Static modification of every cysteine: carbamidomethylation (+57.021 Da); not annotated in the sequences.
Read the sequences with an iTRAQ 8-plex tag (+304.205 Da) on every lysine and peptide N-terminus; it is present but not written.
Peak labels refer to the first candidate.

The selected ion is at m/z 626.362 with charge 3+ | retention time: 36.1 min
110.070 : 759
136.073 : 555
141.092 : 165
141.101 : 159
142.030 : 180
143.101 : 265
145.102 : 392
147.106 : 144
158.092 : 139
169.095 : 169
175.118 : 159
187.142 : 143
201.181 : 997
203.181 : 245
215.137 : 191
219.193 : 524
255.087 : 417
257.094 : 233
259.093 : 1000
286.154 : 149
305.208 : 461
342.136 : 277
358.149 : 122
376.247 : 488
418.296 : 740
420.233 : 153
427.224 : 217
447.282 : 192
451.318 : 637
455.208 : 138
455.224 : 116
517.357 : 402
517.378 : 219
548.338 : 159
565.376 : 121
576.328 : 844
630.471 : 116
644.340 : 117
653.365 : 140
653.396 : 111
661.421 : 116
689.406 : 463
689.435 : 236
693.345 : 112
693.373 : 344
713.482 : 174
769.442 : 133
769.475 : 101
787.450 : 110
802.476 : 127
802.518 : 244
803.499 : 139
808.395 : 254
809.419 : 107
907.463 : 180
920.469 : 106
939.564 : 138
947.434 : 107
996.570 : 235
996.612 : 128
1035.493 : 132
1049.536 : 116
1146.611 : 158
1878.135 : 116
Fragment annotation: 418.296 -> b(1); 136.073 -> imm. Y; 517.357 -> b(2); 693.373 -> y(5); 808.395 -> y(6); 907.463 -> y(7); 713.482 -> b(4)-H2O; 175.118 -> y(1); 286.154 -> y(2)-NH3; 158.092 -> y(1)-NH3; 1049.536 -> y(9)
Peptide call: LVLTPAAVDYLNQR, probability 99%
Chemical formula: C78[13C]7H141N22[15N]O24
Cleavages seen: 7 of 13
Precursor neutral mass: 1876.064 Da
Order not fixed by the main ion series: L3-P5, Y10-Q13

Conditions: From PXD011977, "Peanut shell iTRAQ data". Species sampled: Arachis hypogaea. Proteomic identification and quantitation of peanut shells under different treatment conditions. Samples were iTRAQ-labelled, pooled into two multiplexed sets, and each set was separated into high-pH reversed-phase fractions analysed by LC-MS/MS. Digestion protease: trypsin. Mass spectrometer used: TripleTOF 5600.